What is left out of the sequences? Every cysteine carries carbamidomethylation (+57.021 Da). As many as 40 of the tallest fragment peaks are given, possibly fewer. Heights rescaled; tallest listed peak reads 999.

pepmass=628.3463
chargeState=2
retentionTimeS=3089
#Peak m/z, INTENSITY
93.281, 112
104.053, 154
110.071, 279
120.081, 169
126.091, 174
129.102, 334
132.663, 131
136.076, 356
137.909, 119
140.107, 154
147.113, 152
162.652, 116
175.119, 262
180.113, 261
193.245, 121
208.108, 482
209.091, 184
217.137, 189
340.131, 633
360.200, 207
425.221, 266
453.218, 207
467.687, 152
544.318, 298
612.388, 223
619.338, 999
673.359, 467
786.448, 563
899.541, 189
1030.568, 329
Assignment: QPMILEK(prop)GQR 0.90
Calculated mass: 1254.6754 Da; Matched intensity: 60%; Bonds covered: 7 of 9; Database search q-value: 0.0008; Protein match: Elongation factor Tu, mitochondrial (Tufm, Q8BFR5); Residues: 412-421; Protein's organism: Mus musculus; Order not fixed by the main ion series: Q1-P2, G8-Q9
Interpreted peaks: 175.119 = y1, 360.200 = y3, 544.318 = y4, 673.359 = y5, 786.448 = y6, 899.541 = y7, 1030.568 = y8, 208.108 = b2-H2O, 209.091 = b2-NH3, 340.131 = b3-NH3, 453.218 = b4-NH3, 619.338 = parent-H2O(2+), 104.053 = imm(M)

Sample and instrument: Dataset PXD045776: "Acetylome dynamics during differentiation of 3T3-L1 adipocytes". This sample is of Mus musculus origin. Experimental condition: strain: 3T3-L1; material: differentiating adipocyte cells; extract: acetyl-lysine peptide immunoaffinity enrichment. The digestion used trypsin. Acquisition was done on Q Exactive HF.